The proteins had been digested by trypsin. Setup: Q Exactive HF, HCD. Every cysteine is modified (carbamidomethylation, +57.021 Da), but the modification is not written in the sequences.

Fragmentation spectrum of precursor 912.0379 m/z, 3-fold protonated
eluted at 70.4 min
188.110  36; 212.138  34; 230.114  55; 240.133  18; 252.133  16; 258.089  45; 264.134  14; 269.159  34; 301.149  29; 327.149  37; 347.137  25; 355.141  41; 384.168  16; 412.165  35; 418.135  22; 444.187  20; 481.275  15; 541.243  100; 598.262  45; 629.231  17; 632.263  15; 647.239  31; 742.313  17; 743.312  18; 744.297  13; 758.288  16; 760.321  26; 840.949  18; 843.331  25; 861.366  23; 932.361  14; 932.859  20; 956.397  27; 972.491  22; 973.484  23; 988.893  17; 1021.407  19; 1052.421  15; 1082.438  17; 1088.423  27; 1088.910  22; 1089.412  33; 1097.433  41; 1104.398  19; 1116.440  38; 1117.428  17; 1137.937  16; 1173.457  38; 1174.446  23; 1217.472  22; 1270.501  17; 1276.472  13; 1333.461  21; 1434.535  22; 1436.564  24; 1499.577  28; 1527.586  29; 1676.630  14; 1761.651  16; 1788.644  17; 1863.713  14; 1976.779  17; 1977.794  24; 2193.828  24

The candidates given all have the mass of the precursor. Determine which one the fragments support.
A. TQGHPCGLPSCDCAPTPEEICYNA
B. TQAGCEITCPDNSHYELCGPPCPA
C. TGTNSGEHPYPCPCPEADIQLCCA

B: TQAGCEITCPDNSHYELCGPPCPA.

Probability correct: 0.99
Fragment ions: 541.243: y5, 230.114: b2, 258.089: int. CP, 598.262: y6, 355.141: int. PPC, 1097.433: b19^2, 412.165: int. CGPP, 1089.412: b19-NH3^2 13C, 647.239: b6, 301.149: b3, 1088.423: b19-H2O^2, 760.321: b7, 347.137: y3, 1977.794: b17 13C, 2193.828: b19, 861.366: b8, 1088.910: b19-NH3^2, 1434.535: b13, 418.135: int. AGCE, 1217.472: y21^2, 444.187: y4, 932.859: b16^2 13C, 1021.407: b9, 743.312: b7-NH3, 988.893: b17^2, 1976.779: b17, 742.313: b7-H2O, 629.231: b6-H2O, 252.133: int. GPP, 758.288: y7, 1863.713: b16, 932.361: b16^2